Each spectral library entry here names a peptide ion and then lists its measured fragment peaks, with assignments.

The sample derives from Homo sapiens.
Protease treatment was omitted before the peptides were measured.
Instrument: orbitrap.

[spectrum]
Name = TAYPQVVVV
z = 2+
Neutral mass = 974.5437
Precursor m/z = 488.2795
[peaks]
70.06  7 "imm P", 72.08  100 "imm V", 74.06  2 "a1+", 84.04  2 "imm Q-NH3", 84.08  4, 86.10  17, 87.06  2, 115.09  2, 118.09  13 "y1+", 120.08  7,
129.10  3, 132.10  2, 136.08  18 "imm Y", 145.10  5 "a2+", 171.15  4, 173.09  4 "b2+", 199.14  4 "y2-H2O+", 201.13  2, 207.11  2, 217.15  19 "y2+",
226.12  19 "int(PQ)", 243.15  2, 245.98  2, 281.14  2, 297.19  3, 325.19  25 "int(PQV)", 336.16  2 "b3+", 389.18  3 "int(YPQ)", 396.26  2, 407.23  1,
424.26  13 "int(PQVV)", 497.27  2, 561.26  12 "b5+", 587.32  3, 596.35  2, 632.35  4, 642.33  3 "b6-H2O+", 643.32  2, 660.33  23 "b6+", 759.41  4 "b7+"
Posterior probability: 0.99

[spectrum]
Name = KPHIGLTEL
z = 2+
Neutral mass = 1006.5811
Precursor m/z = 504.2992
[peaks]
70.06  22 "imm P", 72.08  21, 74.06  8 "imm T", 84.04  13 "imm E-H2O", 84.08  19 "imm K-NH3", 86.10  100 "imm L/I", 102.06  29 "imm E", 110.07  13 "imm H", 120.08  11, 129.10  19,
132.10  48 "y1+", 136.08  20, 165.05  9, 182.08  15, 197.13  16, 203.10  8 "int(TE-CO)", 209.13  7 "b2-NH3+", 218.46  6, 223.16  10 "int(HI-CO)", 226.15  25 "b2+",
227.10  6, 231.10  19 "int(TE)", 235.12  12 "int(PH)", 243.13  50 "y2-H2O+", 251.15  14 "int(HI)", 363.21  6 "b3+", 421.25  7 "int(HIGL)", 476.30  10 "b4+", 518.31  6 "int(PHIGL)", 533.32  6 "b5+",
628.34  6, 646.40  24 "b6+", 726.39  5, 729.44  35 "b7-H2O+", 730.43  7 "b7-NH3+", 747.45  33 "b7+", 778.44  7, 858.48  25 "b8-H2O+", 876.49  34 "b8+", 1257.67  11
Posterior probability: 0.99

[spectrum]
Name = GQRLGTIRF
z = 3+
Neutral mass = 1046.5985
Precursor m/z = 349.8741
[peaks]
75.06  3, 84.04  6 "imm Q-NH3", 84.08  13, 86.10  100 "imm L/I", 110.07  4, 120.08  90 "imm F", 129.10  15, 132.10  15, 136.08  19, 141.07  8 "int(GT-H2O)",
147.11  5, 157.10  5, 159.08  4 "int(GT)", 171.60  3 "b3++", 182.08  6, 205.63  4, 207.10  7, 211.13  10, 243.15  15, 308.17  4,
322.19  7 "y2+", 342.19  8 "b3+", 358.23  4, 370.75  4, 384.74  6, 413.75  4, 435.27  16 "y3+", 487.28  15 "y8-NH3++", 536.32  6 "y4+", 593.34  8 "y5+",
617.34  5, 670.42  10, 810.39  5, 844.51  8 "y7-H2O+", 862.52  14 "y7+", 899.58  13, 920.46  4, 955.55  16, 994.54  5, 1046.64  10
Posterior probability: 0.99

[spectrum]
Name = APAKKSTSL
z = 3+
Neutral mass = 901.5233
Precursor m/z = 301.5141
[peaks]
70.07  100 "imm P", 84.08  9 "imm K-NH3", 86.10  85 "imm L/I", 129.10  19, 132.10  25 "y1+", 141.10  32 "a2+", 162.00  5, 169.10  16 "b2+", 184.99  17, 202.11  12,
203.00  11, 203.94  5, 219.13  9 "y2+", 229.95  5, 239.97  6, 244.92  8, 265.99  4, 278.87  5, 278.98  6, 284.00  81,
367.73  4 "y7++", 407.69  5, 416.71  6, 532.31  8, 535.31  8 "y5+", 585.34  6, 603.35  22, 613.35  6, 654.39  15, 656.38  7,
663.40  14 "y6+", 664.37  13, 682.38  24, 700.40  50, 718.40  15, 734.35  5, 734.44  16 "y7+", 785.49  32, 831.41  6, 831.49  31 "y8+"
Posterior probability: 0.99